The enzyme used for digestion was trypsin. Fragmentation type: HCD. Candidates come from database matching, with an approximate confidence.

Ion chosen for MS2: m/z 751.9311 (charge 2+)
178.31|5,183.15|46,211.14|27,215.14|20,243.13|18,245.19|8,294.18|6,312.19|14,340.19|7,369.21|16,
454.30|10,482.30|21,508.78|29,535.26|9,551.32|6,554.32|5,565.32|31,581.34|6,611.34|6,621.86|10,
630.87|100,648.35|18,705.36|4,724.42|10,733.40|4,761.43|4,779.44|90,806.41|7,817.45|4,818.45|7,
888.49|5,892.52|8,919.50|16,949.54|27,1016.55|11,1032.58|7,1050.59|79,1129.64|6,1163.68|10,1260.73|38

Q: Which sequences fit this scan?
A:
1. LEPITGIPTHAQLL, 99%

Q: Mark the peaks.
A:
630.87	y12++
779.44	y7
1050.59	y10
183.15	int(PI-CO)
1260.73	y12
211.14	int(PI)
949.54	y9
482.30	int(PITGI)
215.14	a2
243.13	b2
648.35	int(PTHAQL)
369.21	int(PITG)
312.19	a3
621.86	y12-H2O++
1163.68	y11
724.42	b7
535.26	int(PTHAQ)
892.52	y8
245.19	y2
340.19	b3
1032.58	y10-H2O
581.34	y5
611.34	b6
554.32	b5
761.43	y7-H2O